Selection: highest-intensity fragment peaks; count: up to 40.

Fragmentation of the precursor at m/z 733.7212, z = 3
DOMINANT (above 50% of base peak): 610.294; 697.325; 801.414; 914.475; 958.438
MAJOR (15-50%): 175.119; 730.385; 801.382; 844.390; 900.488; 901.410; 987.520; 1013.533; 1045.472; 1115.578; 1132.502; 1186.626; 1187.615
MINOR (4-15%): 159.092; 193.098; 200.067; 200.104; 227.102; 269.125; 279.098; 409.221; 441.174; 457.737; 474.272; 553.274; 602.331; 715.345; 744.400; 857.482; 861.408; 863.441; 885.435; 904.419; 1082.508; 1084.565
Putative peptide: KPELDAM[Oxidation]LVAQSVAQQLE[Carbamidomethyl]R
Conf.: 70%
Runners-up: another sequence or form (confidence 30%)
Observed mass: 2198.142 Da
Fragment assignments:
y6	801.414
b8	914.475
y8	987.520
y1	175.119
y5	730.385
b9	1013.533
y7	900.488
y9	1115.578
b7	801.382
y10	1186.626
b10	1084.565
y4	602.331
b16^2+	863.441
b8^2+	457.737
internal AQ	200.104
y3	474.272
internal PE	227.102

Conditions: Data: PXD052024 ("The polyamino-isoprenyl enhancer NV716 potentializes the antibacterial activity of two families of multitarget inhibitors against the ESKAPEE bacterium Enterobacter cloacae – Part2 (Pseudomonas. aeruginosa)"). The sample was taken from Pseudomonas aeruginosa BWHPSA046. Digestion enzyme: trypsin. The measurements were made on Q Exactive Plus. Where isotope peaks gave a fragment's charge, it was converted to its singly charged m/z.